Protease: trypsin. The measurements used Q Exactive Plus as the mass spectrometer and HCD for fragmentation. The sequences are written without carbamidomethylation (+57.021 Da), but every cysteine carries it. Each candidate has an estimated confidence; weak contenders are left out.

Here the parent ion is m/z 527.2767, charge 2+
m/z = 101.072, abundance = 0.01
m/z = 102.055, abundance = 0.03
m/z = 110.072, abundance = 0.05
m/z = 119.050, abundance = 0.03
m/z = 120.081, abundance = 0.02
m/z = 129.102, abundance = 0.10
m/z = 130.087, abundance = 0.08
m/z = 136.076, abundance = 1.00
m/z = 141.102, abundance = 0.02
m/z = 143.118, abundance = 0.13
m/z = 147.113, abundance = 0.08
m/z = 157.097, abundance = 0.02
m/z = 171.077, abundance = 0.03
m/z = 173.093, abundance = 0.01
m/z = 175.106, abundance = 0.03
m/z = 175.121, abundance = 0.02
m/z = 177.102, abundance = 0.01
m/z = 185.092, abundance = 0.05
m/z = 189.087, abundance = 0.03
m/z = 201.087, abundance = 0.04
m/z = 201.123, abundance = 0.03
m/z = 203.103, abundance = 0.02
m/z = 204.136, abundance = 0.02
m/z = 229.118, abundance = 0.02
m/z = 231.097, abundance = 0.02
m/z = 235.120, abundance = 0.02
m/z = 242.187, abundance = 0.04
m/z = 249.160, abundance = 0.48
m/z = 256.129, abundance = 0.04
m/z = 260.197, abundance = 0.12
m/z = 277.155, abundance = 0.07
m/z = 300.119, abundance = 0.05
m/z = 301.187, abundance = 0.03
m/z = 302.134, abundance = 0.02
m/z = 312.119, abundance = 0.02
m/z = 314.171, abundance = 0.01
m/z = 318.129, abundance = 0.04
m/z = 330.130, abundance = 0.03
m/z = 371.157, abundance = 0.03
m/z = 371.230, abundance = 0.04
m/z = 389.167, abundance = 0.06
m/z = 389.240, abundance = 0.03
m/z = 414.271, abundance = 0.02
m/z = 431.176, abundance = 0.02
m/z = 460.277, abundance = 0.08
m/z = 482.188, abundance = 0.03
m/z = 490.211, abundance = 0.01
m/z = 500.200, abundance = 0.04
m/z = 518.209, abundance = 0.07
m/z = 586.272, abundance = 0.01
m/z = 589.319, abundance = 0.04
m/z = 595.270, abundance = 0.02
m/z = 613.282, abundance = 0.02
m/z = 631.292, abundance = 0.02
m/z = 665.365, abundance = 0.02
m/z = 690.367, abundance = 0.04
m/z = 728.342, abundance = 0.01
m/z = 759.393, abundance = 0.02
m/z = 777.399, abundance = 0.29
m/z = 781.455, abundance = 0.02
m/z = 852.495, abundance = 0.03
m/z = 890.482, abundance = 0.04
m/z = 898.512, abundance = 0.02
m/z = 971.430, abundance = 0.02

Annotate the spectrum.
147.113,y1
260.197,y2
389.240,y3
460.277,y4
589.319,y5
690.367,y6
777.399,y7
890.482,y8
277.155,b2
129.102,y1-H2O
130.087,y1-NH3
242.187,y2-H2O
371.230,y3-H2O
759.393,y7-H2O
249.160,a2
171.077,internal-ST-H2O
173.093,internal-EA-CO
189.087,internal-ST
201.087,internal-EA
201.123,internal-LS
203.103,internal-TE-CO
231.097,internal-TE
300.119,internal-STE-H2O
302.134,internal-TEA
312.119,internal-EAE-H2O
314.171,internal-AEL
318.129,internal-STE
330.130,internal-EAE
389.167,internal-STEA
431.176,internal-TEAE
102.055,imm(E)
136.076,imm(Y)

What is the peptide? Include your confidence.
  YLSTEAELK - 0.99